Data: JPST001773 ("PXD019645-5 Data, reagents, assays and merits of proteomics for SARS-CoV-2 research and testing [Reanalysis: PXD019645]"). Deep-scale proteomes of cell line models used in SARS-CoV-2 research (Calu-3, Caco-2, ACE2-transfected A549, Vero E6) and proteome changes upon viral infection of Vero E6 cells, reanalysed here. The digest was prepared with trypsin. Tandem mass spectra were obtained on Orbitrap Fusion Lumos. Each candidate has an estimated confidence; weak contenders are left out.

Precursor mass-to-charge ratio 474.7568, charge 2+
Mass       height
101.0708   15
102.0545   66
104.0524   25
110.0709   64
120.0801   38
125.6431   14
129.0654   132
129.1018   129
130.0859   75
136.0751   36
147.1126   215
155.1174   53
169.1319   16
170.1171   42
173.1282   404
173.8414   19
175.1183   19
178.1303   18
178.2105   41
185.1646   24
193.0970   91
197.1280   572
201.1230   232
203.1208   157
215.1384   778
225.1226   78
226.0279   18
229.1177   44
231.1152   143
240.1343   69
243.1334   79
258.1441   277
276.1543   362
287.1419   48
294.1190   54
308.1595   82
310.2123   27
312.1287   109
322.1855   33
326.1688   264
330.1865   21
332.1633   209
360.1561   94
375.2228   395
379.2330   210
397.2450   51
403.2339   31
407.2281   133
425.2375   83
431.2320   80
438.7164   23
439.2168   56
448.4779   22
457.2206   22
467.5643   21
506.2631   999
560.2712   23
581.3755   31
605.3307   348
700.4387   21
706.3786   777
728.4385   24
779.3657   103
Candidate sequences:
1. EITVMVEK - confident, 99%
Modified residues: none
Chemical formula: C41H73N9O14S
Mass error: -0.8 ppm
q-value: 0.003
Measured neutral mass: 947.499 Da
Order not fixed by the main ion series: E1-I2
What each peak is:
102.0545 → a1
104.0524 → immonium M
129.1018 → y1-H2O
130.0859 → y1-NH3
147.1126 → y1
173.1282 → int. TV-CO
201.1230 → int. TV
203.1208 → int. VM-CO
215.1384 → a2
225.1226 → b2-H2O
229.1177 → int. VE
231.1152 → int. VM
243.1334 → b2
258.1441 → y2-H2O
276.1543 → y2
326.1688 → b3-H2O
330.1865 → int. VMV
332.1633 → int. TVM
360.1561 → int. MVE
375.2228 → y3
425.2375 → b4-H2O
431.2320 → int. TVMV
506.2631 → y4
605.3307 → y5
706.3786 → y6